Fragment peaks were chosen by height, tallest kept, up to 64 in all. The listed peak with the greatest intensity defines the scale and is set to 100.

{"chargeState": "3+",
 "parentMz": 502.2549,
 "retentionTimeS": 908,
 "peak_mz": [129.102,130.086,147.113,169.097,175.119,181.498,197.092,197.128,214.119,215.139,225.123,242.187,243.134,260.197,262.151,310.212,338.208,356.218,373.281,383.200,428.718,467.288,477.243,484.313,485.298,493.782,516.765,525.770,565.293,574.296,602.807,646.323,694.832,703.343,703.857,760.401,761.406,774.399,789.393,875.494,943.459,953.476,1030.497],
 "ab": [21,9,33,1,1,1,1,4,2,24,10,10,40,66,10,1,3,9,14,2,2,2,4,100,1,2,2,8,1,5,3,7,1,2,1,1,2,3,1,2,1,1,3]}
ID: VNSGPPPPPREN[Deamidated]SR (tentative, 40%) or anything else (tentative, 60%)
Ion assignments: 262.151 [y2], 525.770 [y9++], 646.323 [y12++], 574.296 [y10++], 477.243 [y8++], 602.807 [y11++], 214.119 [b2], 428.718 [y7++], 516.765 [y9-H2O++], 703.343 [y13++], 953.476 [y8], 197.092 [b2-NH3], 694.832 [y13-NH3++], 175.119 [y1], 565.293 [y10-H2O++]

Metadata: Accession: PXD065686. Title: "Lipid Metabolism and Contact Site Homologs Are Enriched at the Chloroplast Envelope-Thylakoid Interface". organism=Lathyrus oleraceus. Experimental condition: material: chloroplast membrane fraction; extract: sucrose gradient membrane fraction, in-gel tryptic digest. The digesting enzyme was trypsin. Instrument | Orbitrap Eclipse.